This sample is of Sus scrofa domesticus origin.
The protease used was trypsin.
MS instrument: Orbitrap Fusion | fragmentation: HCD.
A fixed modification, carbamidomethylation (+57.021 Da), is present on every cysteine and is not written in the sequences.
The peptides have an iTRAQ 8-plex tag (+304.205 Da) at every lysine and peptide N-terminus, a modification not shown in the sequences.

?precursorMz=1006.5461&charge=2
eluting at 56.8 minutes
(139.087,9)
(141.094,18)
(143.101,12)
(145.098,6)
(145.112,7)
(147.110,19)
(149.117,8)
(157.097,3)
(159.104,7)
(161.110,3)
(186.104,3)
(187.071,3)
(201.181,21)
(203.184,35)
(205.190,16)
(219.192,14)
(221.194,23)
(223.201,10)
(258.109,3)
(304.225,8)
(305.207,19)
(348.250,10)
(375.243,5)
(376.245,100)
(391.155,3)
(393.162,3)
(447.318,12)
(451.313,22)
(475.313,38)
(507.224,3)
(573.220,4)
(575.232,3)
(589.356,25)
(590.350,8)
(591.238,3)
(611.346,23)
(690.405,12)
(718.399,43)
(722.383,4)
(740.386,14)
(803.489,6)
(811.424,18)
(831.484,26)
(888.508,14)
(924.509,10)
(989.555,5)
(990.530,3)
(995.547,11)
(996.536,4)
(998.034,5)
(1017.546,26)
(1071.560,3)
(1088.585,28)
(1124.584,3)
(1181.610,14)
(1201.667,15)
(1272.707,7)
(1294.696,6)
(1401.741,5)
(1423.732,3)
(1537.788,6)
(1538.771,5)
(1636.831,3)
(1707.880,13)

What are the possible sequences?
AVNELGEALAECK, 99%

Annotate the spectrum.
y1 451.313, y2 611.346, y3 740.386, y4 811.424, y5 924.509, y6 995.547, y7 1124.584, y8 1181.610, y9 1294.696, y10 1423.732, y11 1537.788, y12 1636.831, b1 376.245, b2 475.313, b3 589.356, b4 718.399, b5 831.484, b6 888.508, b7 1017.546, b8 1088.585, b9 1201.667, b10 1272.707, b11 1401.741, y3-H2O 722.383, b8-NH3 1071.560, a1 348.250, a2 447.318, a4 690.405, a5 803.489, a7 989.555, parent-NH3++ 998.034, internal-GE 187.071, internal-GEA 258.109

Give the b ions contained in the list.
b1, b2, b3, b4, b5, b6, b7, b8, b9, b10 and b11.

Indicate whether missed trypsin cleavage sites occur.
Count: 0.